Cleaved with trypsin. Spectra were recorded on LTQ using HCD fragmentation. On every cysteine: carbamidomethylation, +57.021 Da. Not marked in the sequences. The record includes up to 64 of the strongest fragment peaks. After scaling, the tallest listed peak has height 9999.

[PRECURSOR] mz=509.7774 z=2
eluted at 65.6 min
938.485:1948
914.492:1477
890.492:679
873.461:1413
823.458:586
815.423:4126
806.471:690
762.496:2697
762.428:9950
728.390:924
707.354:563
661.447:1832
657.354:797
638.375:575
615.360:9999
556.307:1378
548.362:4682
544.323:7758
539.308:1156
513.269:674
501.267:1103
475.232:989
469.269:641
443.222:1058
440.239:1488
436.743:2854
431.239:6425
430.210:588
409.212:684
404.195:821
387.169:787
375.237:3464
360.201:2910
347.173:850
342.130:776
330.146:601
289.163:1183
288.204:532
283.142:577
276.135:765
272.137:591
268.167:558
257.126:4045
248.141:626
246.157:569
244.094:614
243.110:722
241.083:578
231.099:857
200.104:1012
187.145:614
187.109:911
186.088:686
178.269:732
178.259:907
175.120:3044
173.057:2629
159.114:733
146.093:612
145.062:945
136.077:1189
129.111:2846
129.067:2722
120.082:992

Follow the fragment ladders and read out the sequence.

In neutral form, the 2+ precursor at m/z 509.7774 has a mass of 1017.540 Da.

We read the y series from the C-terminus, starting from water plus a proton (19.018):
y1 175.120: +156.102 = R
y2 289.163: +114.043 = N
y3 360.201: +71.038 = A
y4 431.239: +71.038 = A
y5 544.323: +113.084 = L/I
y6 615.360: +71.037 = A
y7 762.428: +147.068 = F
y8 890.492: +128.064 = Q
Subtracting the last y ion from MH+: 128.06 = a gap, perhaps Q, or A + G

b series from the N-terminal end, starting value H+ (1.007):
b? 129.067: +128.060 = a gap, perhaps Q, or A + G
b? 257.126: +128.059 = Q
b? 404.195: +147.069 = F
b? 475.232: +71.037 = A

Together the steps give (128.060 Da)QFALAANR, with each open stretch written as its mass. L = Leu or Ile.

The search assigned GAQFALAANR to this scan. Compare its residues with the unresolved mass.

GA accounts for the 128.060 gap (calc. 128.059).
Whole peptide: calculated 1017.536 Da, measured 1017.540.

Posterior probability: 99%
Fragment matches: F immonium 120.082 | b2 129.067 | y1 175.120 | int AN 186.088 | int AQ 200.104 | int QF-CO 248.141 | b3 257.126 | y2-NH3 272.137 | int QF 276.135 | y2 289.163 | int AQF 347.173 | y3 360.201 | b4-NH3 387.169 | b4 404.195 | y4 431.239 | b5 475.232 | p-NH3++ 501.267 | y5 544.323 | y6 615.360 | y7 762.428 | y8-NH3 873.461 | y8 890.492